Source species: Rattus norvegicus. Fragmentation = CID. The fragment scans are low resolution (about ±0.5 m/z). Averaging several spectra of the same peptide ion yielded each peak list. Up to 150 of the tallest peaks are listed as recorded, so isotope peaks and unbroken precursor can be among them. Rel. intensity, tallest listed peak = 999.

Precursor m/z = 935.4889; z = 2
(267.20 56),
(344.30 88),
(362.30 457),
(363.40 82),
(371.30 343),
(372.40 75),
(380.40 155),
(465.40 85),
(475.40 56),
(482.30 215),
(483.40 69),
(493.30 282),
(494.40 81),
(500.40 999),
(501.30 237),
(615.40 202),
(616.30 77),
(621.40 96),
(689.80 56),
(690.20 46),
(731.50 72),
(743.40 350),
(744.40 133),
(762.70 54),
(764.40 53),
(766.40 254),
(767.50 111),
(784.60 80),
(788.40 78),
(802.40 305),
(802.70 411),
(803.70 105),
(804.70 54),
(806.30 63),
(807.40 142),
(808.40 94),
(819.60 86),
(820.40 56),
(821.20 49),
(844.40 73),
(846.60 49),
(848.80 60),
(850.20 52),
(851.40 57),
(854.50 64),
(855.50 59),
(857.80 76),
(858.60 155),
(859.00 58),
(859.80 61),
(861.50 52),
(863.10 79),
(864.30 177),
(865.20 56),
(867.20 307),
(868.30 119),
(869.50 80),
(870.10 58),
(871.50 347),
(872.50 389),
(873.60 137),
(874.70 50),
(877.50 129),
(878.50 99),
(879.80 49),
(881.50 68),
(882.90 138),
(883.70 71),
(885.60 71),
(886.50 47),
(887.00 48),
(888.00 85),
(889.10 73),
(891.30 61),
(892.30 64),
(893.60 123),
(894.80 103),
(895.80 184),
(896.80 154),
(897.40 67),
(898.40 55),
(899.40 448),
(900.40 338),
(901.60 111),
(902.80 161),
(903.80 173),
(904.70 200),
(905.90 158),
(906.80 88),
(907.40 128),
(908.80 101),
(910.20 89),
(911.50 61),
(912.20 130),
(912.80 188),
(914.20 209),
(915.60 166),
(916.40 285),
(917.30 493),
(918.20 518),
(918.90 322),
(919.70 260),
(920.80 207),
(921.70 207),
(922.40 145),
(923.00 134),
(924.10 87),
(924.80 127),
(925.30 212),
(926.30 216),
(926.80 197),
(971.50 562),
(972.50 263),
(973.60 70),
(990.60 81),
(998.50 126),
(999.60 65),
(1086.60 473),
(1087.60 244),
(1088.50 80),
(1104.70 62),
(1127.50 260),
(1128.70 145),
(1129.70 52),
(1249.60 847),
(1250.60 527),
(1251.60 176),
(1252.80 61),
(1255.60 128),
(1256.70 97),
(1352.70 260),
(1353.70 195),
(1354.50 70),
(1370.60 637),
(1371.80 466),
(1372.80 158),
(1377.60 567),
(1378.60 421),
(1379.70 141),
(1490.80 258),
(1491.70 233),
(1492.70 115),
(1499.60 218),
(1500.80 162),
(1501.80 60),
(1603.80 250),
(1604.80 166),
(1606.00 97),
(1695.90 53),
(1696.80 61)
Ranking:
1. HELIKYDVEKDEPVR - 0.99
Elemental formula: C83H132N22O27
Calculated mass: 1868.9632 Da
Share of listed intensity explained: 51%
Protein: Long-chain fatty acid transport protein 2 (Slc27a2, P97524)
Location: 394-408
Protein's organism: Rattus norvegicus
Order not fixed by the main ion series: P13-V14
Identified fragments: 500.40 -> y4+, 1249.60 -> y10+, 1370.60 -> b11+, 1377.60 -> y11+, 971.50 -> y8+, 1250.60 -> y10+ isotope, 1086.60 -> y9+, 362.30 -> b3-H2O+, 899.40 -> b7+, 1378.60 -> y11+ isotope, 802.70 -> y13++, 872.50 -> y7+, 743.40 -> y6+, 371.30 -> y3+, 867.20 -> y14++, 493.30 -> b4+, 972.50 -> y8+ isotope, 1127.50 -> b9+, 1352.70 -> b11-H2O+, 1490.80 -> y12+, 766.40 -> b6-H2O+, 1603.80 -> y13+, 1087.60 -> y9+ isotope, 501.30 -> y4+ isotope, 1491.70 -> y12+ isotope, 1499.60 -> b12+, 482.30 -> y4-H2O+, 615.40 -> y5+, 926.80 -> parent-H2O++, 1604.80 -> y13+ isotope, 380.40 -> b3+, 1128.70 -> b9+ isotope, 873.60 -> y7+ isotope, 744.40 -> y6+ isotope, 1255.60 -> b10+, 998.50 -> b8+, 1256.70 -> b10+ isotope, 621.40 -> b5+, 465.40 -> a4+, 363.40 -> b3-H2O+ isotope, 494.40 -> b4+ isotope, 784.60 -> b6+, 616.30 -> y5+ isotope, 372.40 -> y3+ isotope, 881.50 -> b7-H2O+, 999.60 -> b8+ isotope, 854.50 -> y7-H2O+, 1696.80 -> b14+ isotope, 475.40 -> b4-H2O+, 267.20 -> b2+, 1695.90 -> b14+